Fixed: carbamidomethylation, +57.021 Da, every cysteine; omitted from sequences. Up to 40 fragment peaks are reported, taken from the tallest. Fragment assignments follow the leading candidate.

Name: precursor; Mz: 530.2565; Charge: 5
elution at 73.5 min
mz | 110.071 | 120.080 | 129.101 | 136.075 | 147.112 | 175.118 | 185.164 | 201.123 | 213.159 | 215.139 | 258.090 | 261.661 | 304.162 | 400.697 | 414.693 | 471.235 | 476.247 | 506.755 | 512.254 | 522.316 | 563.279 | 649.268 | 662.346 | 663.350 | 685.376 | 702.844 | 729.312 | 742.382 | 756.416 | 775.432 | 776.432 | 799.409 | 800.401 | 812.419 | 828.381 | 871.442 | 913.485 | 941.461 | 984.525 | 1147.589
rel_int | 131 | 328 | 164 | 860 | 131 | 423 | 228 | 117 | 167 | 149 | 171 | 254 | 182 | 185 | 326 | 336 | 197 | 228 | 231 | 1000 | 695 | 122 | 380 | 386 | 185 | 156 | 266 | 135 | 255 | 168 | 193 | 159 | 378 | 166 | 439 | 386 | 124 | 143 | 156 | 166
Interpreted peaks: y1 +R at 175.118, y4 +PLH at 522.316, y4^2 at 261.661, y5 +Y at 685.376, y6 +A at 756.416, y7 +D at 871.442, y8 +L at 984.525, y9 +Y at 1147.589, y11^2 +PC at 702.844, b6 at 729.312, b7 +V at 828.381, b7^2 at 414.693, b8 +L at 941.461, b8^2 at 471.235, b9^2 +A at 506.755, int VL-CO at 185.164, int VL at 213.159, int PC at 258.090, int PCYLD at 649.268, immonium H at 110.071, immonium F at 120.080, immonium Y at 136.075
Assignment: SHHYGFVLAGSSPCYLDAYPLHR - 0.99
Modified residues: only the fixed ones
Calculated monoisotopic mass: 2646.2438 Da
Error: +0.9 ppm
Explained intensity: 62%
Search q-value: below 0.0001
Order not shown by the fragments: S1-F6, G10-S12, P13-C14, P20-H22

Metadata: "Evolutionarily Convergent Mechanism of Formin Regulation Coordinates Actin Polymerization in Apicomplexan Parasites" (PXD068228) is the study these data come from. Sample source (organism): Toxoplasma gondii ME49. Sample conditions: strain: ME49; extract: in-gel tryptic digest. Proteolysis: trypsin. The peptides were measured on Orbitrap Eclipse.